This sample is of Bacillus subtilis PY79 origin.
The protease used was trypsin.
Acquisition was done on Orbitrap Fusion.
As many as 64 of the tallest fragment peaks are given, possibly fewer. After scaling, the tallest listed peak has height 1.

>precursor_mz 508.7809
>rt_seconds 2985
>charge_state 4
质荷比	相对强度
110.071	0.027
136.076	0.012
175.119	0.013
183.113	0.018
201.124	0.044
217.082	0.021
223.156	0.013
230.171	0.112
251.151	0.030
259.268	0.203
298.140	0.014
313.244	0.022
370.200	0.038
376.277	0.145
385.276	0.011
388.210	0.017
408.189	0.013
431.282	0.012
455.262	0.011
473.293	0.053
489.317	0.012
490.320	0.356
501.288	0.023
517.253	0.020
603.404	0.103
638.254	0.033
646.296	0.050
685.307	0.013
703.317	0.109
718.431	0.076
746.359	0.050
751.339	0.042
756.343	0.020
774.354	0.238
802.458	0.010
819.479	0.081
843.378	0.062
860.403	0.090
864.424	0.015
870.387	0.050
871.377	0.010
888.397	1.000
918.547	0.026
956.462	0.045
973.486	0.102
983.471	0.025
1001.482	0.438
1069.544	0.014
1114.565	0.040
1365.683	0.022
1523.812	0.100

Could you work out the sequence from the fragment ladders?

The precursor is at m/z 508.7809, its charge is 4+, and its neutral mass is 2031.094 Da.

We read the y series from the C-terminus, starting from water plus a proton (19.018):
y1 376.277: +357.259 = K(+229.16)
y2 490.320: +114.043 = N
y3 603.404: +113.084 = L/I
y4 718.431: +115.027 = D
y5 819.479: +101.048 = T
y6 918.547: +99.068 = V
Subtract the last y ion from the whole peptide (MH+): 1113.55 = an unresolved gap

b series from the N-terminal end, starting value H+ (1.007):
b2 251.151: +250.144 = a mass that would fit H + L/I
b3 388.210: +137.059 = H
b4 517.253: +129.043 = E
b5 646.296: +129.043 = E
b6 703.317: +57.021 = G
b7 774.354: +71.037 = A
b8 888.397: +114.043 = N
b9 1001.482: +113.085 = L/I
b10 1114.565: +113.083 = L/I

Reading, N- to C-terminus: [250.144]HEEGANLLVTDLNK[TMT6plex] (unresolved stretches are given as masses). Mass does not tell L from I, so L stands for either.

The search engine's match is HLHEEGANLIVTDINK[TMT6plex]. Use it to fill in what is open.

HL accounts for the 250.144 gap (calc. 250.143).
The peptide's calculated mass is 2031.095 Da.

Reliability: near certain
Annotated peaks:
888.397 b8
1001.482 b9
490.320 y2
774.354 b7
376.277 y1
230.171 cleaved tag
703.317 b6
603.404 y3
973.486 a9
860.403 a8
819.479 y5
718.431 y4
473.293 y2-NH3
746.359 a7
870.387 b8-H2O
646.296 b5
201.124 VT internal
1114.565 b10
370.200 b3-H2O
251.151 b2
110.071 H immonium
918.547 y6
983.471 b9-H2O
217.082 TD internal
756.343 b7-H2O
517.253 b4
183.113 VT-H2O internal
388.210 b3
223.156 a2
685.307 b6-H2O
802.458 y5-NH3
871.377 b8-NH3